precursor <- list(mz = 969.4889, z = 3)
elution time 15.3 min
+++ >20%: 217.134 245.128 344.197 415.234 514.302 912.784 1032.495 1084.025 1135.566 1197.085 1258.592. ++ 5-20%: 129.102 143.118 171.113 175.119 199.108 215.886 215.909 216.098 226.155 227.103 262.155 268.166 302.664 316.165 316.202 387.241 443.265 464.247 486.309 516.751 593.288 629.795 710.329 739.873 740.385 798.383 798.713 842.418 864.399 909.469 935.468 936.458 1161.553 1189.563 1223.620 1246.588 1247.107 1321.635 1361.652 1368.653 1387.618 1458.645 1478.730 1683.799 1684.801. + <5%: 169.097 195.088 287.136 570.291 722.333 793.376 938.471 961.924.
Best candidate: VAPFVPEPKEEPKAEPEPAAAEETTSR, probability 0.99
Elemental formula: C128H200N32O45 | Mass error: +3.6 ppm | Bond coverage: 19 of 26 | From protein: Salt stress root protein RS1 (LOC100841422, I1HDL9) | Precursor neutral mass: 2905.445 Da | Order not shown by the fragments: P6-E7, P8-E11, P12-K13, P18-A19
Peak assignments: 175.119 (y1) | 262.155 (y2) | 464.247 (y4) | 593.288 (y5) | 722.333 (y6) | 793.376 (y7) | 864.399 (y8) | 1032.495 (y10) | 516.751 (y10++) | 1161.553 (y11) | 1258.592 (y12) | 629.795 (y12++) | 1387.618 (y13) | 1458.645 (y14) | 1683.799 (y16) | 842.418 (y16++) | 1084.025 (y20++) | 1197.085 (y22++) | 1246.588 (y23++) | 1368.653 (y25++) | 912.784 (y25+++) | 936.458 (y26+++) | 171.113 (b2) | 268.166 (b3) | 415.234 (b4) | 514.302 (b5) | 740.385 (b7) | 1223.620 (b11) | 245.128 (y2-NH3) | 143.118 (a2) | 387.241 (a4) | 486.309 (a5) | 169.097 (internal AP) | 199.108 (internal PE-CO) | 226.155 (internal PK) | 227.103 (internal PE) | 316.165 (internal APF) | 344.197 (internal PFV) | 570.291 (internal PFVPE) | 1684.801 (y16 13C)

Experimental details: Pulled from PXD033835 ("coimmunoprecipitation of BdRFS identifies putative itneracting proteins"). The sample under study is from Brachypodium distachyon. Conditions of this sample: material: leaf; health: healthy; extract: co-immunoprecipitation eluate, in-gel trypsin digest. The enzyme used for digestion was trypsin. Instrument = Q Exactive HF; fragmentation = HCD.